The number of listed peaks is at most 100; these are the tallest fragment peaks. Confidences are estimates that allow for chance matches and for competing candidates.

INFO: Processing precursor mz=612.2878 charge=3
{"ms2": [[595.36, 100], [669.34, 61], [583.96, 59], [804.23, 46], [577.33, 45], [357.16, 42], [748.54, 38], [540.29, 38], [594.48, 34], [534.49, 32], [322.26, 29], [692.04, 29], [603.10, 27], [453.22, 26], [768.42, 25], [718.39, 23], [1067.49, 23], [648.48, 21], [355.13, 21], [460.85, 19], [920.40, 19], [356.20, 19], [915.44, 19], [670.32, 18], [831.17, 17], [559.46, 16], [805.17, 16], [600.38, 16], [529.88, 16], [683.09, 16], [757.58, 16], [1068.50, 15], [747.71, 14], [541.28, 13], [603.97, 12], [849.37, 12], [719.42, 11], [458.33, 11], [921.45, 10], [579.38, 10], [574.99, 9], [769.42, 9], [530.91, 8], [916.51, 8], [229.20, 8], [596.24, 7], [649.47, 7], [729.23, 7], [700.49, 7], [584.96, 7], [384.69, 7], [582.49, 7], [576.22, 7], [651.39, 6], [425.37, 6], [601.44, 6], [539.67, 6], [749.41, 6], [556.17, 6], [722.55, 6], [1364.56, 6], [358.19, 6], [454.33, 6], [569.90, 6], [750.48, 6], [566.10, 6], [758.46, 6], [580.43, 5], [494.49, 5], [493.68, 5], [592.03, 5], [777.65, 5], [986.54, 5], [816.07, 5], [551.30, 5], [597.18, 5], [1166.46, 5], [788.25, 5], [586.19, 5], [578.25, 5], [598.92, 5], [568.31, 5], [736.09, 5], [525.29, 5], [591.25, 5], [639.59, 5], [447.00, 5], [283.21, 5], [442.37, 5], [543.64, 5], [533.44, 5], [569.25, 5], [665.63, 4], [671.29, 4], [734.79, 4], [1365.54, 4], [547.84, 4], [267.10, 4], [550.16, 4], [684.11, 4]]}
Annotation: y2 = 322.26; y3 = 453.22; y4 = 540.29; y5 = 669.34; y6 = 768.42; y6^2 = 384.69; y7 = 915.44; y8 = 986.54; y8^2 = 493.68; y9^2 = 559.46; y14^2 = 816.07; b7 = 718.39; b8 = 849.37; b8^2 = 425.37; b9 = 920.40; b9^2 = 460.85; b10 = 1067.49; b10^2 = 534.49; b11^2 = 583.96; b12^2 = 648.48; b13^2 = 692.04; b14^2 = 757.58; b15^2 = 831.17; y5-H2O = 651.39; b11-H2O^2 = 574.99; b13-H2O^2 = 683.09; b14-H2O^2 = 748.54; a6 = 577.33; y7^2 or b5-H2O = 458.33; y3+i = 454.33; y4+i = 541.28; y5+i = 670.32; b7+i = 719.42; y6+i = 769.42; y7+i = 916.51; b9+i = 921.45; b10+i = 1068.50
Sequences that fit:
  FGSSPEIMAFVESMFR	0.99
Mods: none
Bond coverage: 10 of 15

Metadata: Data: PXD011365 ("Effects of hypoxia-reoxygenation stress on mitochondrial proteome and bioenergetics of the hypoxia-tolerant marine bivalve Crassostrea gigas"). Species sampled: Magallana gigas. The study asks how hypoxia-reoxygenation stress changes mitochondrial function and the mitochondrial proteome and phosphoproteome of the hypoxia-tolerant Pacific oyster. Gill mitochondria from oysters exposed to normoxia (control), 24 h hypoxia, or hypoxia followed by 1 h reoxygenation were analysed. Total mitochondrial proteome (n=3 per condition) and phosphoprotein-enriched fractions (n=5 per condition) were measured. Experimental condition: material: gill mitochondria; extract: phosphoprotein-enriched mitochondrial proteins. Protease: trypsin. Fragment tolerance: 0.5 m/z.